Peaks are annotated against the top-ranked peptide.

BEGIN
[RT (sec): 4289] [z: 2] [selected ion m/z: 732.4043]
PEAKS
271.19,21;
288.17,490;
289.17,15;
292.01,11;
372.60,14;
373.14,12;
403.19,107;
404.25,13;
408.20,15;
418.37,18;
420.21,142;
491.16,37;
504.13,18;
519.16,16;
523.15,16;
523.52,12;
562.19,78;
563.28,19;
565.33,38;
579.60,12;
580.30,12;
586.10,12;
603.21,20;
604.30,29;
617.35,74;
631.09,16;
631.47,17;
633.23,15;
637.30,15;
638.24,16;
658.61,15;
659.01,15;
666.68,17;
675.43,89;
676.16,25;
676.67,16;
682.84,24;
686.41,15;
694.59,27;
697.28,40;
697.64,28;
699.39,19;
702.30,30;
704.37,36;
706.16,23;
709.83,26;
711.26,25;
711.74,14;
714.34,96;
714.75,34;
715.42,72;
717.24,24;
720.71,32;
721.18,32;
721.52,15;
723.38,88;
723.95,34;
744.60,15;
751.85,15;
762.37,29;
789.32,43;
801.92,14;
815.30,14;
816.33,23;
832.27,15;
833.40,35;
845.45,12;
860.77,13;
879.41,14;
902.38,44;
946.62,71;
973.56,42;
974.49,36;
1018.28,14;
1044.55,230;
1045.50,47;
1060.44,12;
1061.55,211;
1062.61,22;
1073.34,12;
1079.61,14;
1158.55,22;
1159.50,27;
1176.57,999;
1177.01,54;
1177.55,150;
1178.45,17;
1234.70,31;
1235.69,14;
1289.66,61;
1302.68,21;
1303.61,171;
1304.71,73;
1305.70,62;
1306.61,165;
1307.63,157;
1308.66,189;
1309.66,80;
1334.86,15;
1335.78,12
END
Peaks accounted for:
288.17  y2+ +IR
403.19  y3+ +D
702.30  y6+ +AID
789.32  y7+ +S
902.38  y8+ +L
973.56  y9+ +A
1044.55  y10+ +A
420.21  b1+ +(+304.21)-D
491.16  b2+ +A
562.19  b3+ +A
675.43  b4+ +L
762.37  b5+ +S
833.40  b6+ +A
946.62  b7+ +I
1061.55  b8+ +D
1176.57  b9+ +D
1289.66  b10+ +I
271.19  y2-NH3+
1158.55  b9-H2O+
723.38  p-H2O++
404.25  y3+ isotope
563.28  b3+ isotope
1045.50  y10+ isotope
1062.61  b8+ isotope
Proposed sequence: (+304.21)-DAALSAIDDIR
Certainty: 0.99
Other candidates: nothing close
Monoisotopic mass: 1462.7952 Da | Share of listed intensity explained: 53% | Backbone bonds with an ion: 10 of 10 | Taxon: Streptomyces formicae | Observed mass: 1462.794 Da

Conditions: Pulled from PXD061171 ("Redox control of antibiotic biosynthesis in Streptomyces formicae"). The analysed material came from Streptomyces formicae. Experimental condition: material: whole-cell biomass; medium: SFM agar; time: 5 days growth. For digestion, trypsin was used. Peptides were fragmented with CID and the spectra were recorded on Orbitrap Eclipse. Low-resolution MS/MS; allow 0.5 m/z on fragment masses.